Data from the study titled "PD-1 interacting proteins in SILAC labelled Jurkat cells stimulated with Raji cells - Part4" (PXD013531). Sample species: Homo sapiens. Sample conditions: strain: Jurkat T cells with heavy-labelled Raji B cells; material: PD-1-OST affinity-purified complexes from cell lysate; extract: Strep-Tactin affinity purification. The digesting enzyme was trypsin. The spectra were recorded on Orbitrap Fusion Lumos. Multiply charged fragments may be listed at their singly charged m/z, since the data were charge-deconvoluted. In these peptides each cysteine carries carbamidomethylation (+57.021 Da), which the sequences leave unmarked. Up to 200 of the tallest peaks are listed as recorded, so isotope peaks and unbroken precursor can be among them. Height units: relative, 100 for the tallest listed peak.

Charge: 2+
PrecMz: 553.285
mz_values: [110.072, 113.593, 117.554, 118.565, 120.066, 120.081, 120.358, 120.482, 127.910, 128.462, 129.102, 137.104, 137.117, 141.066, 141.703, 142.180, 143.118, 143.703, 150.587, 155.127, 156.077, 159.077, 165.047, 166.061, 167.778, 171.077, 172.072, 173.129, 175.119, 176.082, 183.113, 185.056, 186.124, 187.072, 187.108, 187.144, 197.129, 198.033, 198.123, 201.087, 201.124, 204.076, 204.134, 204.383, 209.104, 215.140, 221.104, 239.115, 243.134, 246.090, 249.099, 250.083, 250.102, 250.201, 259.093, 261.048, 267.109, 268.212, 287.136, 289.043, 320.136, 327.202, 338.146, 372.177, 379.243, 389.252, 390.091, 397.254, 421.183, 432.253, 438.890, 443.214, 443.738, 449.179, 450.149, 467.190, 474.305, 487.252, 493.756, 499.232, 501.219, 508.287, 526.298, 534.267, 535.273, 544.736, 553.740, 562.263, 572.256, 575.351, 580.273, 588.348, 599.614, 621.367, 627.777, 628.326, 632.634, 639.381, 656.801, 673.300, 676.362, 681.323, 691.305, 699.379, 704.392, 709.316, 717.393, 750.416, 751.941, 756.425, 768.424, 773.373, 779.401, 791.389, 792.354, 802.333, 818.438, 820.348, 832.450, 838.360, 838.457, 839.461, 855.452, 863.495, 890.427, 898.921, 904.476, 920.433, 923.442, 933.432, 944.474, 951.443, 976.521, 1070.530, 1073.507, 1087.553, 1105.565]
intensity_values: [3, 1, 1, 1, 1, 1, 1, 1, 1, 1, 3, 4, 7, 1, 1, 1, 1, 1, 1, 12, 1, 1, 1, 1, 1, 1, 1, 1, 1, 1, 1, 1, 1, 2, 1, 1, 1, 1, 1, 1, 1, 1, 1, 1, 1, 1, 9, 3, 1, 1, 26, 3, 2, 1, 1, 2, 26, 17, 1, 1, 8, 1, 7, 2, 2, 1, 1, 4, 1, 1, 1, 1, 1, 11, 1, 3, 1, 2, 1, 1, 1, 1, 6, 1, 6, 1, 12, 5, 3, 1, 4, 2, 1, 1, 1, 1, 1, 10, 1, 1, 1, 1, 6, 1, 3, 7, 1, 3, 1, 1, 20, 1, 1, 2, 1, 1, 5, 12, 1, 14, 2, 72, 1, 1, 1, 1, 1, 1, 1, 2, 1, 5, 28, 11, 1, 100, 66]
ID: EHAELEELK[Label:13C(6)15N(2)]
How sure: 99%
Modifications: a heavy SILAC label on K9 | Chemical formula: C41[13C]6H76N10[15N]2O18 | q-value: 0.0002 | Source protein: Inositol 1,4,5-triphosphate receptor associated 2 (IRAG2, Q12912) | Residues: 328-336 | Species: Homo sapiens
Marked peaks: {"155.127": "y(1)", "268.212": "y(2)", "397.254": "y(3)", "526.298": "y(4)", "639.381": "y(5)", "768.424": "y(6)", "839.461": "y(7)", "976.521": "y(8)", "267.109": "b(2)", "338.146": "b(3)", "467.190": "b(4)", "580.273": "b(5)", "709.316": "b(6)", "838.360": "b(7)", "951.443": "b(8)", "137.117": "y(1)-18", "250.201": "y(2)-18", "379.243": "y(3)-18", "508.287": "y(4)-18", "621.367": "y(5)-18", "750.416": "y(6)-18", "249.099": "b(2)-18", "320.136": "b(3)-18", "449.179": "b(4)-18", "562.263": "b(5)-18", "691.305": "b(6)-18", "820.348": "b(7)-18", "933.432": "b(8)-18", "239.115": "a(2)", "681.323": "a(6)", "1105.565": "prec", "201.087": "internal AE", "209.104": "internal HA", "215.140": "internal EL-28", "243.134": "internal EL", "259.093": "internal EE", "372.177": "internal ELE", "443.214": "internal AELE", "501.219": "internal ELEE", "110.072": "imm. H", "250.102": "b(2)-18+i"}